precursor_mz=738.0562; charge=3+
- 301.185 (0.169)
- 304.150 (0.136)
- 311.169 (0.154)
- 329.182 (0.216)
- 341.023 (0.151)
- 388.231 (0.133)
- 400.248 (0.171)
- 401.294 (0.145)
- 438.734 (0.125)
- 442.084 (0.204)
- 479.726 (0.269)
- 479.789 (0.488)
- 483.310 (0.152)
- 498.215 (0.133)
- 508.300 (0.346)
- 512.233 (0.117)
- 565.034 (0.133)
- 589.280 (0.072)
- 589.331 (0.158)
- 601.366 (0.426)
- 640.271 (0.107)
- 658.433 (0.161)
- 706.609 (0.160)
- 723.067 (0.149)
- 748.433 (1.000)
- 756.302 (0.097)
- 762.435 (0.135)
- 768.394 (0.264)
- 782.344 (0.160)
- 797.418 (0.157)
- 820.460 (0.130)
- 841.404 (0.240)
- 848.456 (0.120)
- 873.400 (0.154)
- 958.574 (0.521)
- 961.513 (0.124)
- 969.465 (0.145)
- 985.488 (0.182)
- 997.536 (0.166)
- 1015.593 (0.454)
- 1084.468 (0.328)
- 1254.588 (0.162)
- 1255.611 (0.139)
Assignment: AGLSPDDLAEDLGPLFEAIIR (90%)
PTMs: none
Measured neutral mass: 2211.147 Da
Peak identities: 748.433 y6, 958.574 y8, 479.789 y8^2, 1015.593 y9, 601.366 y5, 508.300 y9^2, 1084.468 b11, 329.182 b4, 301.185 y5^2, 1254.588 b13, 311.169 b4-H2O, 969.465 b10, 512.233 internal PDDLA

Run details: Sampled organism(s): Arabidopsis thaliana. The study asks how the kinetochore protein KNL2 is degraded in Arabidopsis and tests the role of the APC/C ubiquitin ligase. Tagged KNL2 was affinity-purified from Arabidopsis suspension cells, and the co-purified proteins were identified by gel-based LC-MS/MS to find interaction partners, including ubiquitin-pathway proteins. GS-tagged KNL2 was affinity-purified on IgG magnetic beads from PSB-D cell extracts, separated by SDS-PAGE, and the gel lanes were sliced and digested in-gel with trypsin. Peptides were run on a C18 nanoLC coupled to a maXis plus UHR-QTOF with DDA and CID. Sample conditions: extract: IgG bead affinity purification, in-gel tryptic digest. Cleavage enzyme: trypsin. The instrument in this experiment was maXis.